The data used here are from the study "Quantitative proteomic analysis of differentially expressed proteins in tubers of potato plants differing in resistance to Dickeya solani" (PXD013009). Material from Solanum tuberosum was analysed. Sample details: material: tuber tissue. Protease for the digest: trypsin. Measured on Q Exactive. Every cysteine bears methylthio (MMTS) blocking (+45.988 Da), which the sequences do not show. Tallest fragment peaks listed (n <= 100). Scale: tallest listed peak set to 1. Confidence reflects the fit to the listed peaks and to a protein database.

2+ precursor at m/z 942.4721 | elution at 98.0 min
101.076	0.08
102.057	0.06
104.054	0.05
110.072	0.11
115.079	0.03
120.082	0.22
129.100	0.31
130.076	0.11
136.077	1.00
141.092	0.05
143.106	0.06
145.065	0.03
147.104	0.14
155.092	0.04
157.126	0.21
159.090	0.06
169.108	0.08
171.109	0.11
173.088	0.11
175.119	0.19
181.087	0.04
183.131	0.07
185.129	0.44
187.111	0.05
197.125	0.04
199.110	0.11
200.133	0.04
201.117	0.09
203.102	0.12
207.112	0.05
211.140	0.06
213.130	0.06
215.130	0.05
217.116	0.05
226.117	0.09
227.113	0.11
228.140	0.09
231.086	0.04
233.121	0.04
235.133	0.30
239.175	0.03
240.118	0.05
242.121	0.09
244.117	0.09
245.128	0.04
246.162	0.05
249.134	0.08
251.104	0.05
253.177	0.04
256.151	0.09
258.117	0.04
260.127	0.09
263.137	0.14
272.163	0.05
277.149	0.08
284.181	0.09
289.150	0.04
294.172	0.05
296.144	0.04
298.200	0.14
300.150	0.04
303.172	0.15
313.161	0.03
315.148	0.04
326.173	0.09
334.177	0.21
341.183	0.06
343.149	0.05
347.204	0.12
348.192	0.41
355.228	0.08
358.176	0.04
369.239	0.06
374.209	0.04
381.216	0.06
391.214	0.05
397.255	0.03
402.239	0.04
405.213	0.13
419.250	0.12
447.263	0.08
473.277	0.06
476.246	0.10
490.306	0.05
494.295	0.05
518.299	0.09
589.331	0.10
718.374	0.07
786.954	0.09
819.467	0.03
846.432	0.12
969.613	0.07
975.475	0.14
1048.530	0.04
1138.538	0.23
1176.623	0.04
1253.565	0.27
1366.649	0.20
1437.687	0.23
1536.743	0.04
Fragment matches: 175.119 [y1 +R], 347.204 [y3 +TA], 476.246 [y4 +E], 589.331 [y5 +I], 718.374 [y6 +E], 846.432 [y7 +Q], 975.475 [y8 +E], 1138.538 [y9 +Y], 1253.565 [y10 +D], 1366.649 [y11 +L], 1437.687 [y12 +A], 1536.743 [y13 +V], 185.129 [b2 +LA], 348.192 [b3 +Y], 447.263 [b4 +V], 518.299 [b5 +A], 490.306 [a5], 334.177 [internal-AYV], 405.213 [internal-AYVA], 102.057 [Imm-E], 136.077 [Imm-Y]
Possible identities:
#1 LAYVALDYEQEIETAR - 50%
#2 LAYVALDYEQELETAR - 50%
Leucine and isoleucine cannot be told apart here.
Precursor neutral mass: 1882.930 Da